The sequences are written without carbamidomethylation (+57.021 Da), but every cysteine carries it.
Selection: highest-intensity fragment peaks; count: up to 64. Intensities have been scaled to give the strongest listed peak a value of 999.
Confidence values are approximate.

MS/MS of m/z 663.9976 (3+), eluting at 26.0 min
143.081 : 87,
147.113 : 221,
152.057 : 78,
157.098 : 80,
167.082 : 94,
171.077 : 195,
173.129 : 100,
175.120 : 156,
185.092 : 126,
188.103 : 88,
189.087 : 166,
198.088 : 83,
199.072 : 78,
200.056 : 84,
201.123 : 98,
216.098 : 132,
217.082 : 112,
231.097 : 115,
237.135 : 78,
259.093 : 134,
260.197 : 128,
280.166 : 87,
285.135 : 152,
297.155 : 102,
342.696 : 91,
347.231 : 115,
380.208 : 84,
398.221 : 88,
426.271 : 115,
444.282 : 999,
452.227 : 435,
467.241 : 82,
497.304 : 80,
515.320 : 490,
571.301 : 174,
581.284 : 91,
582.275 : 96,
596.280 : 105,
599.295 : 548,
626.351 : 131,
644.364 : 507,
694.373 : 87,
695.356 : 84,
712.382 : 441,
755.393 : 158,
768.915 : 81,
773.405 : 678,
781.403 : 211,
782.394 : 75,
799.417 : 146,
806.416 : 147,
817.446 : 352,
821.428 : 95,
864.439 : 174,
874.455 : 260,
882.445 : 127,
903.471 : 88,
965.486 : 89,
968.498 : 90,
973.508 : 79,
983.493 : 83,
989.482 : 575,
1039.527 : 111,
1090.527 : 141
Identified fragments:
m/z 147.11: y(1)
m/z 260.20: y(2)
m/z 347.23: y(3)
m/z 444.28: y(4)
m/z 515.32: y(5)
m/z 644.36: y(6)
m/z 773.41: y(7)
m/z 874.46: y(8)
m/z 989.48: y(9)
m/z 1090.53: y(10)
m/z 216.10: b(2)
m/z 452.23: b(4)
m/z 599.30: b(5)
m/z 712.38: b(6)
m/z 799.42: b(7)
m/z 426.27: y(4)-H2O
m/z 626.35: y(6)-H2O
m/z 755.39: y(7)-H2O
m/z 198.09: b(2)-H2O
m/z 199.07: b(2)-NH3
m/z 297.16: b(3)-H2O
m/z 581.28: b(5)-H2O
m/z 694.37: b(6)-H2O
m/z 695.36: b(6)-NH3
m/z 781.40: b(7)-H2O
m/z 882.45: b(8)-H2O
m/z 983.49: b(9)-H2O
m/z 188.10: a(2)
m/z 571.30: a(5)
m/z 157.10: int. PS-CO
m/z 167.08: int. PS-H2O
m/z 171.08: int. ST-H2O
m/z 173.13: int. TV-CO
m/z 185.09: int. PS
m/z 189.09: int. ST
m/z 201.12: int. TV
m/z 217.08: int. TN[Deamidated]
m/z 231.10: int. TE
m/z 237.14: int. VH
m/z 259.09: int. EE
m/z 285.14: int. HF
m/z 398.22: int. HFI
Candidates:
1. NTVHFISTTN[Deamidated]TEEAPSLK, 0.99
Precursor error: +0.9 ppm
Explained intensity: 79%
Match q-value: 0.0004
Precursor neutral mass: 1988.971 Da

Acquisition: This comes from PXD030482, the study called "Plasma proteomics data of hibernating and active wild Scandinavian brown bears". The sample originates from Ursus arctos arctos. The sample: material: blood plasma (EDTA); extract: 50K MWCO filter permeate. The enzyme used for digestion was trypsin. Precursors were fragmented using HCD; instrument: Q Exactive HF.